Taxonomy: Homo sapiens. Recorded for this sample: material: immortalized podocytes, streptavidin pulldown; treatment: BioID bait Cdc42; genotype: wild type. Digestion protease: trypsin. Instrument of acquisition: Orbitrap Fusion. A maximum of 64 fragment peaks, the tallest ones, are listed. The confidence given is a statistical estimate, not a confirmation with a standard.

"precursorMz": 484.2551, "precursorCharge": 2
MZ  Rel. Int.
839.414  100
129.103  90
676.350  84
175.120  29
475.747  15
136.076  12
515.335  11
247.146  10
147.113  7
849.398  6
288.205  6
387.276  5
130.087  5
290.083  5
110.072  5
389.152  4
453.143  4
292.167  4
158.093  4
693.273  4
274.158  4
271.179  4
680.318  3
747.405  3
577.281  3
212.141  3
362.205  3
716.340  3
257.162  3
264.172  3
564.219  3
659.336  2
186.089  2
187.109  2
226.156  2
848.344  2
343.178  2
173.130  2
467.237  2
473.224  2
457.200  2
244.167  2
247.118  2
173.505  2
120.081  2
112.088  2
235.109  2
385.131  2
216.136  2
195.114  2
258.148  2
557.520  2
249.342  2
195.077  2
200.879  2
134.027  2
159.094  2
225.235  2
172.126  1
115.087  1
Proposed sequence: KYC(cm)QVIR (prob. 0.99)
Modifications: carboxymethylation on C3
Calculated monoisotopic mass: 966.4957 Da
Mass error: -0.0 ppm
Intensity explained: 59%
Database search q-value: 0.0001
Source protein: Large ribosomal subunit protein uL3 (RPL3, P39023)
Position in protein: 155-161
Order not fixed by the main ion series: none
Peaks accounted for: 175.120 is y1; 288.205 is y2; 387.276 is y3; 515.335 is y4; 676.350 is y5; 839.414 is y6; 292.167 is b2; 680.318 is b5; 158.093 is y1-NH3; 271.179 is y2-NH3; 274.158 is b2-H2O; 564.219 is b4-NH3; 264.172 is a2; 475.747 is precursor-NH3^2+; 290.083 is C(cm)Q internal; 389.152 is C(cm)QV internal; 112.088 is R-NH3 immonium; 136.076 is Y immonium